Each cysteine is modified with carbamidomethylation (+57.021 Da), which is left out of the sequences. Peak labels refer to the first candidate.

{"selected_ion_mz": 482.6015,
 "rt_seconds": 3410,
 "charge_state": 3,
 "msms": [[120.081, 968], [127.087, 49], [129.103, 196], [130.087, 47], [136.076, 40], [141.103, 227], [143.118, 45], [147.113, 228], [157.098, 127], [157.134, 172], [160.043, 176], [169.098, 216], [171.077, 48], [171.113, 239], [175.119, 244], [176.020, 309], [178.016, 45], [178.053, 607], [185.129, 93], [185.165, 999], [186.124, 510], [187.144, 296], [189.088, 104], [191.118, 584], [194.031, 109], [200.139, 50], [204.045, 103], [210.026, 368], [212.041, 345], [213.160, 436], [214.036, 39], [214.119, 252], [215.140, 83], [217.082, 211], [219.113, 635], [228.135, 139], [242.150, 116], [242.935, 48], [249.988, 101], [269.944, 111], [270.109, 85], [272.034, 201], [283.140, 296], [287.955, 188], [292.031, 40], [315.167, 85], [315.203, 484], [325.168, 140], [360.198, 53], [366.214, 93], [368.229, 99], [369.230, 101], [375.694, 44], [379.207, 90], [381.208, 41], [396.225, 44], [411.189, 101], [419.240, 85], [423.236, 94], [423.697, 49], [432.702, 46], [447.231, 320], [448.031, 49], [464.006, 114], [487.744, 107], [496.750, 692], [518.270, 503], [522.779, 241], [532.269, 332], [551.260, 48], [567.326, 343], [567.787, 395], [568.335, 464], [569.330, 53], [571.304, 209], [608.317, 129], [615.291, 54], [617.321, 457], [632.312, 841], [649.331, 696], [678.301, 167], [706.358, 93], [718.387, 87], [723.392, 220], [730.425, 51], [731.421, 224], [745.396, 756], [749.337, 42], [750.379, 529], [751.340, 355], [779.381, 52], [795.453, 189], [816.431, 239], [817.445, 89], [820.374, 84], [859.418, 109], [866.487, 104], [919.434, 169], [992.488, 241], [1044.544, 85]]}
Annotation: y1-H2O+ 129.103; y1-NH3+ 130.087; y1+ 147.113; a2+ 185.165; y2-H2O+ 200.139; b2+ 213.160; int VAA 242.150; int PGD 270.109; y3+ 315.203; y9-H2O++ 487.744; y9++ 496.750; y10++ 532.269; y11++ 567.787; y12-H2O++ 608.317; y12++ 617.321; int PGDHRD 678.301; y6-NH3+ 706.358; precursor++ 723.392; y9+ 992.488
Peptide call: LVVAAPGDHRDPAK (high, 99%)
PTMs: none; Chemical formula: C63H104N20O19; Monoisotopic mass: 1444.7787 Da; Error: +2.8 ppm; Explained intensity: 25%; Backbone bonds with an ion: 6 of 13; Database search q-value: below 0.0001; Protein's organism: Pseudomonas aeruginosa; Observed mass: 1444.783 Da
Probably co-isolated: FALNASNAR (2+, m/z 482.25): y1+ 175.119; b2+ 219.113; y3+ 360.198; y4+ 447.231; y5+ 518.270; y6+ 632.312; y7+ 745.396; y8+ 816.431

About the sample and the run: Taxonomy: Pseudomonas aeruginosa PAO1. Recorded for this sample: strain: PAO1; material: cell lysate; medium: iron-starvation medium. The protein sample was treated with trypsin for digestion. Analysis was carried out on Q Exactive.